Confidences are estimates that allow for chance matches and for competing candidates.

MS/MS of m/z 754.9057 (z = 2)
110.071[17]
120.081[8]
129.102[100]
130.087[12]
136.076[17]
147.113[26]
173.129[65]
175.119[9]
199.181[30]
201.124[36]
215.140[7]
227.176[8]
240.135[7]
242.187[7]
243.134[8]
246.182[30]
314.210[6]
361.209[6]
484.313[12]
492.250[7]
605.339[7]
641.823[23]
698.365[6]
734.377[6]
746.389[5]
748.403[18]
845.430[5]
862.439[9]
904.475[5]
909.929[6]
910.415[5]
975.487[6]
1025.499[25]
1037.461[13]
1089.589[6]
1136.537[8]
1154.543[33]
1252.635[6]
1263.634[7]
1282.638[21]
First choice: LLKEYQELMN[+0.9840]VK
Match confidence: confident, 99%
Mods: deamidation on N10 | Elemental formula: C68H113N15O21S | Calculated mass: 1507.7956 Da | Precursor error: +0.8 ppm | Cleavages seen: 11 of 11 | Observed mass: 1507.797 Da | Residues whose order the peaks leave open: none
Explained peaks:
147.113 y1
246.182 y2
361.209 y3
492.250 y4
605.339 y5
734.377 y6
862.439 y7
1025.499 y8
1154.543 y9
1282.638 y10
641.823 y10^2+
698.365 y11^2+
227.176 b2
484.313 b4
904.475 b7
1263.634 b10
129.102 y1-H2O
130.087 y1-NH3
1136.537 y9-H2O
199.181 a2
746.389 precursor-NH3^2+
215.140 internal EL-CO
242.187 internal LK
243.134 internal EL
136.076 imm(Y)

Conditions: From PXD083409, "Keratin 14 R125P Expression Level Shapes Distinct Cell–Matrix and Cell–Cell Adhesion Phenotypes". The material is from Homo sapiens. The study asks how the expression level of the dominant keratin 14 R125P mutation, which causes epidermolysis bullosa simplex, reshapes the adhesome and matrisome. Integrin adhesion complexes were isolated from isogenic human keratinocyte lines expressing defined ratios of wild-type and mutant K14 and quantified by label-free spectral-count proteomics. Sample conditions: material: integrin adhesion complexes from keratinocytes; time: 72 h culture; extract: DTBP-crosslinked integrin adhesion complex isolation, in-gel trypsin digestion. Proteins were proteolysed with trypsin. Instrument | Q Exactive HF.